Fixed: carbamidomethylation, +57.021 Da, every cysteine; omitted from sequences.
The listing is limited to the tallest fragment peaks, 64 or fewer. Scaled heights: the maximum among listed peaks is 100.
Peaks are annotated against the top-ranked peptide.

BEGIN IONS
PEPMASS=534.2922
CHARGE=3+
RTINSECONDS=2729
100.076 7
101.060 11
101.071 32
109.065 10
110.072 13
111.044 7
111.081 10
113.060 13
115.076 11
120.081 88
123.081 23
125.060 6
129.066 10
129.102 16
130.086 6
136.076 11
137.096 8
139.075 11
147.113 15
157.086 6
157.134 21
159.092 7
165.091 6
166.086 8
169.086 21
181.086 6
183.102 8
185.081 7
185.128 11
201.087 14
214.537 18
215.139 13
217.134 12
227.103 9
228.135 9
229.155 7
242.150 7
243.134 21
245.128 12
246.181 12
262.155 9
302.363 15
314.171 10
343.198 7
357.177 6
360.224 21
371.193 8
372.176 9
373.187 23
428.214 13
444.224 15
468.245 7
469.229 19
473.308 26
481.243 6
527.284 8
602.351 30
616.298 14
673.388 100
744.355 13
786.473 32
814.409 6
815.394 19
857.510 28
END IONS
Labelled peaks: y6 at 673.388 | imm(F) at 120.081 | y7 at 786.473 | imm(Q) at 101.071 | y5 at 602.351 | y8 at 857.510 | y4 at 473.308 | PFQ internal at 373.187 | b2 at 243.134 | y3 at 360.224 | AI-CO internal at 157.134 | b7 at 815.394 | b4 at 469.229 | y1-H2O at 129.102 | PFQA internal at 444.224 | y1 at 147.113 | b5 at 616.298 | AE internal at 201.087 | b6 at 744.355 | a2 at 215.139 | AELN internal at 428.214 | PF-CO internal at 217.134 | PF internal at 245.128 | y2 at 246.181 | AI internal at 185.128 | IAE internal at 314.171 | LN internal at 228.135 | b3 at 372.176 | EP internal at 227.103 | y2-NH3 at 229.155 | y3-NH3 at 343.198 | y1-NH3 at 130.086 | ELN internal at 357.177
Candidate: IQ(deam)EPFQAIAELNVK, probability 90%; or IQEPFQ(deam)AIAELNVK, probability 5%
Modifications: deamidation on Q2 | Chemical formula: C73H117N17O23 | Calculated monoisotopic mass: 1599.8508 Da | Explained intensity: 69% | Backbone bonds with an ion: 12 of 13 | Precursor neutral mass: 1599.855 Da | Order not shown by the fragments: I1-Q2

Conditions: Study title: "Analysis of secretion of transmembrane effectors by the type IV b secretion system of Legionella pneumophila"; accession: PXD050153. The biological material was derived from Legionella pneumophila. For digestion, trypsin was used. For these measurements the instrument was Q Exactive and fragmentation was done by HCD.